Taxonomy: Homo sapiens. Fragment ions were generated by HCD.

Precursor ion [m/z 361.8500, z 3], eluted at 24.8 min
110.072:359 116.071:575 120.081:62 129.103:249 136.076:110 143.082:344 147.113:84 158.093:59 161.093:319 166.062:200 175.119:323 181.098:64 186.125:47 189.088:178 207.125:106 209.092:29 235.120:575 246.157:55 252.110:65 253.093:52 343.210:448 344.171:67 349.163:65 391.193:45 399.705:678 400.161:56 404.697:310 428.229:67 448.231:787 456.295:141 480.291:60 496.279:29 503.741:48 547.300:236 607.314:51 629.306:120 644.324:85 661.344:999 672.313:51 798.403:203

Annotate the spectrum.
175.119 is y_1 +R | 448.231 is y_3 +SW | 547.300 is y_4 +V | 661.344 is y_5 +N | 798.403 is y_6 +H | 399.705 is y_6++ | 189.088 is b_2 +ST | 158.093 is y_1-NH3 | 344.171 is y_2-NH3 | 644.324 is y_5-NH3 | 391.193 is y_6-NH3++ | 161.093 is a_2 | 207.125 is int(PH-CO) | 235.120 is int(PH) | 252.110 is int(HN) | 349.163 is int(PHN) | 110.072 is H immonium

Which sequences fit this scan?
STPHNVSWR - very high, 99%

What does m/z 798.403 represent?
m/z 798.403: y_6, the last 6 residues (HNVSWR), charge 1+.

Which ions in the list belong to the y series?
y1, y3, y4, y5 and y6.

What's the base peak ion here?
What appears at m/z 661.344 is y_5, namely the last 5 residues (NVSWR), charge 1+.

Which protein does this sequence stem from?
Caspase-4 (CASP4, P49662), residues 306 to 314; the same sequence is also encoded elsewhere (other genes: 2).